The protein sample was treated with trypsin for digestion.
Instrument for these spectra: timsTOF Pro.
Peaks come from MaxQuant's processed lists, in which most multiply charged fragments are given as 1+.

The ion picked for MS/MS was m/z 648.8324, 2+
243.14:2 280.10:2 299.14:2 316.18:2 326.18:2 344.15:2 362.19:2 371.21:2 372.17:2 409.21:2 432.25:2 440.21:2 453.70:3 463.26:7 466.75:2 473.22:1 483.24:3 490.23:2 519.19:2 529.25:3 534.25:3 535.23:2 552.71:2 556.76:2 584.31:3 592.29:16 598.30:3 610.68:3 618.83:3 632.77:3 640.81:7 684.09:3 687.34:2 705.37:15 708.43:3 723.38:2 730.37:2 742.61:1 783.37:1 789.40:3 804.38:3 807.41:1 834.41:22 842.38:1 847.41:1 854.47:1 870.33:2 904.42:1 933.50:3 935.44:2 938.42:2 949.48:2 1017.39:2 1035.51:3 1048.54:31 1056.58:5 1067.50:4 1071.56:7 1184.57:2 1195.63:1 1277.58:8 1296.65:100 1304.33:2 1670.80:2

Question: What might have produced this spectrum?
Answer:
* TFK[hydroxyisobutyryl]EIC[Carbamidomethyl]AVSR (0.90)

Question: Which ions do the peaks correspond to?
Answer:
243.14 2 ?
280.10 2 ?
299.14 2 ?
316.18 2 ?
326.18 2 ?
344.15 2 ?
362.19 2 ?
371.21 2 ?
372.17 2 ?
409.21 2 ?
432.25 2 y4+
440.21 2 ?
453.70 3 ?
463.26 7 b3+
466.75 2 ?
473.22 1 ?
483.24 3 ?
490.23 2 ?
519.19 2 ?
529.25 3 ?
534.25 3 ?
535.23 2 ?
552.71 2 ?
556.76 2 ?
584.31 3 ?
592.29 16 b4+
598.30 3 y9++
610.68 3 ?
618.83 3 ?
632.77 3 ?
640.81 7 ?
684.09 3 ?
687.34 2 ?
705.37 15 b5+
708.43 3 ?
723.38 2 ?
730.37 2 ?
742.61 1 ?
783.37 1 ?
789.40 3 ?
804.38 3 ?
807.41 1 ?
834.41 22 y7+
842.38 1 ?
847.41 1 b6-H2O+
854.47 1 ?
870.33 2 ?
904.42 1 ?
933.50 3 ?
935.44 2 ?
938.42 2 ?
949.48 2 ?
1017.39 2 ?
1035.51 3 b8+
1048.54 31 y8+
1056.58 5 ?
1067.50 4 ?
1071.56 7 ?
1184.57 2 ?
1195.63 1 y9+
1277.58 8 ?
1296.65 100 precursor+
1304.33 2 ?
1670.80 2 ?

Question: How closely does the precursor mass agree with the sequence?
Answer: Taking 648.8345 as the calculated m/z, the error equals -3.2 ppm.